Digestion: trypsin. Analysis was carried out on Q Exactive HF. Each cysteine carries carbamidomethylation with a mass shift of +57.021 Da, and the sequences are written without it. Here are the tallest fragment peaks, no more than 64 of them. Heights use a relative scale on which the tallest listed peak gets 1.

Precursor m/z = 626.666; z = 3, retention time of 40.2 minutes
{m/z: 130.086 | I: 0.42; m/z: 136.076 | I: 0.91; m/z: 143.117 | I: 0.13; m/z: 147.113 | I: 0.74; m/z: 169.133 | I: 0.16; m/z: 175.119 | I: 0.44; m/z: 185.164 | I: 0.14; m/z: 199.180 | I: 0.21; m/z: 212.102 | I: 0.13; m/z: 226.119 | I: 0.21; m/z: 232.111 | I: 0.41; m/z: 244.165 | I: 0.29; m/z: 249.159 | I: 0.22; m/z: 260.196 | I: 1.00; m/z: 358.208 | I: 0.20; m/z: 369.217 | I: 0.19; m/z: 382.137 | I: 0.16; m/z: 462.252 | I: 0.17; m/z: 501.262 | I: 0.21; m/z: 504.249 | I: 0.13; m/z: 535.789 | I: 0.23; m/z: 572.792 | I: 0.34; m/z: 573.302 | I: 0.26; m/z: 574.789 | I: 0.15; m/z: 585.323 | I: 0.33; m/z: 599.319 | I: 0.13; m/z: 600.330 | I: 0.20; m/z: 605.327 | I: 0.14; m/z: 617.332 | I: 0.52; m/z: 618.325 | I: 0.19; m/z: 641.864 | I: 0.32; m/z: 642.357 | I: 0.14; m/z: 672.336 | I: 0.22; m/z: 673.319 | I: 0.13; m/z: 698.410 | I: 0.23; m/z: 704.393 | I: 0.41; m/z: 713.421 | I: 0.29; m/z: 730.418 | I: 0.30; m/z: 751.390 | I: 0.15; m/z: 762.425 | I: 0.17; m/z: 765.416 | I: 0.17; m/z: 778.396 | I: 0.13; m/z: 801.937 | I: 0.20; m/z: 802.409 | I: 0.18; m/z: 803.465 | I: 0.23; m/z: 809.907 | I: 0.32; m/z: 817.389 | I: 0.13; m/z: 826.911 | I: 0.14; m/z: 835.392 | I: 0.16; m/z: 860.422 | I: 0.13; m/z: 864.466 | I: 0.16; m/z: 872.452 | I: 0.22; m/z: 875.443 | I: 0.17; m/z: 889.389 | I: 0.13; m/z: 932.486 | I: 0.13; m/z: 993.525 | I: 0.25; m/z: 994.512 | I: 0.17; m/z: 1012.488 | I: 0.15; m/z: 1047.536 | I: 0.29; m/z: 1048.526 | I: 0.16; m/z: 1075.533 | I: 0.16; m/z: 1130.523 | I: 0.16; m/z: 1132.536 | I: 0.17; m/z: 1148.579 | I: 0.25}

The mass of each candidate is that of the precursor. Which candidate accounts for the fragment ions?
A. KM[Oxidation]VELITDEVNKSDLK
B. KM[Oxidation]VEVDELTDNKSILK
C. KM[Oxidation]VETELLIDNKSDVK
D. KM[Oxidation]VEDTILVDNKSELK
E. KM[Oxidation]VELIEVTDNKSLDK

Best fit: A

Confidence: very high, 99%
Matched peaks: 130.09 y1-17, 147.11 y1, 260.20 y2, 462.25 y4, 504.25 b4, 574.79 y10^2, 599.32 b5-18, 617.33 b5, 704.39 y6, 730.42 b6, 801.94 y14^2, 803.47 y7, 809.91 b14^2, 875.44 y15^2, 1047.54 y9, 1075.53 b9, 1148.58 y10